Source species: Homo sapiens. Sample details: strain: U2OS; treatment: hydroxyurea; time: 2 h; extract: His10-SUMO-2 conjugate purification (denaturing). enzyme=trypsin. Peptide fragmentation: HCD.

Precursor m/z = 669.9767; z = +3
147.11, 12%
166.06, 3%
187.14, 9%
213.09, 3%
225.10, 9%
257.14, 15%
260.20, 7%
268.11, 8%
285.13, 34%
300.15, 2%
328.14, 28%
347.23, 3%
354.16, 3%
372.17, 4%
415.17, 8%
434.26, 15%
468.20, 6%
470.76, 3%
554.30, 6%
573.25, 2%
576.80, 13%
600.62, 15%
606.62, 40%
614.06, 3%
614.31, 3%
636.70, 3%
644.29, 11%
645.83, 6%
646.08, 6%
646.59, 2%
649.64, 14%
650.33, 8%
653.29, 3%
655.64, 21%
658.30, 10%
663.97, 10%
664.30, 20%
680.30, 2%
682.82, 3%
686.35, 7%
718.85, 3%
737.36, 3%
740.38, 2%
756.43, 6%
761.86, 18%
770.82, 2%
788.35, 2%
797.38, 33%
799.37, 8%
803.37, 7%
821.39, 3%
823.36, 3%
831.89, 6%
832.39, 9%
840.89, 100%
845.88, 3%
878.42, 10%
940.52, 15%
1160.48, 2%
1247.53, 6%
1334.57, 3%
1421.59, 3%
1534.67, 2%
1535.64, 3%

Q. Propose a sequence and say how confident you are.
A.
1. (+43.01)-FHSASASRNEGGNSESSLK (confident, 99%)

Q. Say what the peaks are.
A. 147.11 (y1), 260.20 (y2), 347.23 (y3), 434.26 (y4), 650.33 (y6), 821.39 (y8), 878.42 (y9), 682.82 (y13(2+)), 761.86 (y15(2+)), 797.38 (y16(2+)), 840.89 (y17(2+)), 606.62 (y18(3+)), 328.14 (b2), 415.17 (b3), 831.89 (y17-18(2+)), 832.39 (y17-17(2+)), 468.20 (b4-18), 300.15 (a2), 663.97 (parent-18(3+)), 664.30 (parent-17(3+)), 225.10 (internal-HS)